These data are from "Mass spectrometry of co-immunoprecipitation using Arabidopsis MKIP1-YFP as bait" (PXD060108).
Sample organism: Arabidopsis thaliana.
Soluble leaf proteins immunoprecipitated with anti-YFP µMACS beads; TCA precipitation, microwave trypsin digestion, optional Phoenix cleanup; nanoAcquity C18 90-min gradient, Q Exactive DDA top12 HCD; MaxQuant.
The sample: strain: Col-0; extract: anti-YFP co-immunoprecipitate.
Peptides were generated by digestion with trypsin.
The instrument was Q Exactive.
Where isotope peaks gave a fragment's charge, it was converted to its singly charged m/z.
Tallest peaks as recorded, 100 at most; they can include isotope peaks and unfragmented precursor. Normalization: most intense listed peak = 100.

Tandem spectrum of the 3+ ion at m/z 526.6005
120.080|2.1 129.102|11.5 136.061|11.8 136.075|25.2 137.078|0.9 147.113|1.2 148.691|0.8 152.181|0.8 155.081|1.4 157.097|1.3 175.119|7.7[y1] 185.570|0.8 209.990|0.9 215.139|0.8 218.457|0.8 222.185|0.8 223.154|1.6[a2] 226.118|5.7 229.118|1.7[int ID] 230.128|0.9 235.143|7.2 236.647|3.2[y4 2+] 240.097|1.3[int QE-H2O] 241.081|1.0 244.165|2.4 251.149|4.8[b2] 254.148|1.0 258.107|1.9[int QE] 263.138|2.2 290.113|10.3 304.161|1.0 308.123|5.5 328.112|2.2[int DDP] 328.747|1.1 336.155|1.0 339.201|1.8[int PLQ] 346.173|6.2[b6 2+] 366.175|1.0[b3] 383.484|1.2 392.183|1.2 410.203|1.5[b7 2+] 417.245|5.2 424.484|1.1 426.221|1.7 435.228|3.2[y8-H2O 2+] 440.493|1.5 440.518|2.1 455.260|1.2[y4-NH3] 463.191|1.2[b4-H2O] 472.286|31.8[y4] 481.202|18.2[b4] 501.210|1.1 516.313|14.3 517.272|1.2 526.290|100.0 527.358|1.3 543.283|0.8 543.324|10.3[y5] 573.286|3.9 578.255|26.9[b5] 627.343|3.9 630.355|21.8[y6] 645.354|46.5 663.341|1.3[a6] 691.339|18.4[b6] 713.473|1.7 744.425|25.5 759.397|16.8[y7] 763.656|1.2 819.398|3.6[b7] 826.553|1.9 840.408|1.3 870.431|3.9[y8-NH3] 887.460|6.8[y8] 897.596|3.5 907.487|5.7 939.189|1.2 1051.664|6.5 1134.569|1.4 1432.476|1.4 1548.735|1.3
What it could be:
1) HIDDPLQESAPSIR, 99%
Modifications: none
Chemical formula: C67H108N20O24
Theoretical neutral mass: 1576.7845 Da